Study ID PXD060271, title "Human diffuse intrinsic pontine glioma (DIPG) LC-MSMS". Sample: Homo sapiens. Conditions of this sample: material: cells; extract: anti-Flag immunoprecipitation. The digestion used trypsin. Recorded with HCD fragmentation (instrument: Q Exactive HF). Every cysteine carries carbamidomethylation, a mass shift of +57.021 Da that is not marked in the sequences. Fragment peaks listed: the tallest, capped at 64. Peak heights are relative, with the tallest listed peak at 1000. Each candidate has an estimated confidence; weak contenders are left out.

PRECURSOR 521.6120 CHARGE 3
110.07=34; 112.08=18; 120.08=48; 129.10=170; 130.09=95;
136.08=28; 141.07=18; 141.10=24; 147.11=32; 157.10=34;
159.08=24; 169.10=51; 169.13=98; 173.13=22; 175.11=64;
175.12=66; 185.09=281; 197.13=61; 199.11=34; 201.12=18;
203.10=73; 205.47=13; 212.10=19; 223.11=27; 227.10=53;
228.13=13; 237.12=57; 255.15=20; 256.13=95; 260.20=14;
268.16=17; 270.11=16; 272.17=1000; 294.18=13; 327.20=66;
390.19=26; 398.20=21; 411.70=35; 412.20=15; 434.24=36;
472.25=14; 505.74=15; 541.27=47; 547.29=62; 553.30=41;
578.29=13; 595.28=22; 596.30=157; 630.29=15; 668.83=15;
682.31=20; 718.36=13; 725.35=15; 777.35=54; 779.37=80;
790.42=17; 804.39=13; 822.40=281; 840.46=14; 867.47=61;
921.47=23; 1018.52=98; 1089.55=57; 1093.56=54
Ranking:
1. TTAPVPEPTKPGDPR (prob. 90%)
Calculated monoisotopic mass: 1561.8100 Da; Error: +2.7 ppm; Explained intensity: 62%; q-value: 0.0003; Protein match: Zinc finger CCCH domain-containing protein 18 (ZC3H18, Q86VM9); Taxon: Homo sapiens; Stretches of unproven order: A3-V5, P6-E7, P8-K10, P11-D13
Assignments:
* 141.10 = int(AP-CO)
* 169.10 = int(AP)
* 169.13 = int(PV-CO)
* 175.11 = a2
* 175.12 = y1
* 185.09 = b2-H2O
* 197.13 = int(PV)
* 199.11 = int(PT)
* 203.10 = b2
* 227.10 = int(PE)
* 255.15 = y2-NH3
* 256.13 = b3-H2O
* 268.16 = int(APV)
* 270.11 = int(PGD)
* 272.17 = y2
* 294.18 = int(PVP)
* 327.20 = int(PTK)
* 398.20 = int(KPGD)
* 434.24 = y8²⁺
* 541.27 = y5
* 547.29 = y10²⁺
* 553.30 = int(PEPTK)
* 596.30 = int(PTKPGD)
* 867.47 = y8
* 1093.56 = y10